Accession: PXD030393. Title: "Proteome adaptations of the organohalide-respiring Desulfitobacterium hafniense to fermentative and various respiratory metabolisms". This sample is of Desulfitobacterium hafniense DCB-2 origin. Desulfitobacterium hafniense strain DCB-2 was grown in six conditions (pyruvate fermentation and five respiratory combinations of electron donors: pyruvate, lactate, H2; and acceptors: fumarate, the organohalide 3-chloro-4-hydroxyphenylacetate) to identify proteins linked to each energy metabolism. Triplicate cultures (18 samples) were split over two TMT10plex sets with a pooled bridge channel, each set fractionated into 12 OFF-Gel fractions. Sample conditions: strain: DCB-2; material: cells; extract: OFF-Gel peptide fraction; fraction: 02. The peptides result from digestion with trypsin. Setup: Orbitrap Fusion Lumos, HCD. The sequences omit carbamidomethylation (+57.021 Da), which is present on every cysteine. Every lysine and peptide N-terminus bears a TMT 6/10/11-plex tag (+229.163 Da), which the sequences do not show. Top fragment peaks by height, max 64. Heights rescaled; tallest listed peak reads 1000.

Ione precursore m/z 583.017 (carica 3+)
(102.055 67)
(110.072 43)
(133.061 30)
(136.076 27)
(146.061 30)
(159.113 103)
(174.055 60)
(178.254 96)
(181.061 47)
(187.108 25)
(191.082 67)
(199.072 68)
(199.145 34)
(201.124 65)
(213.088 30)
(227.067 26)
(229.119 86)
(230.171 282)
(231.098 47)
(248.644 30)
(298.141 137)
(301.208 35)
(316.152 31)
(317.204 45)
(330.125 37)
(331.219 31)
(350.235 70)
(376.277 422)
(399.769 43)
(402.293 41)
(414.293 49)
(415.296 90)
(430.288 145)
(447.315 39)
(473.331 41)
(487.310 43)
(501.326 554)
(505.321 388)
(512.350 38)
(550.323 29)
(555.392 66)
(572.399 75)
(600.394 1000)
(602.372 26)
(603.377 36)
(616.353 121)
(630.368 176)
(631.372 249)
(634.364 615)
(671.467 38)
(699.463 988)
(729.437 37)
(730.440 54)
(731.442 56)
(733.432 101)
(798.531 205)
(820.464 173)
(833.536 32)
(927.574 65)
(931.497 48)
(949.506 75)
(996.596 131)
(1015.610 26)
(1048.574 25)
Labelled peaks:
mz,ion
376.277,y1+
505.321,y2+
634.364,y3+
733.432,y4+
820.464,y5+
949.506,y6+
1048.574,y7+
317.204,b1+
430.288,b2+
501.326,b3+
600.394,b4+
699.463,b5+
798.531,b6+
927.574,b7+
487.310,y2-H2O+
616.353,y3-H2O+
931.497,y6-H2O+
996.596,b8-H2O+
402.293,a2+
473.331,a3+
572.399,a4+
671.467,a5+
159.113,int(SV-CO)
187.108,int(SV)
199.145,int(VV)
201.124,int(VE-CO)
229.119,int(VE)
298.141,int(VES-H2O)
316.152,int(VES)
102.055,imm(E)
230.171,whole tag
Top candidate: SIAVVVESVEEK - high, 99%
Mods: only the fixed ones | Matched intensity: 77% | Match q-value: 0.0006 | Termini: one end was not made by the enzyme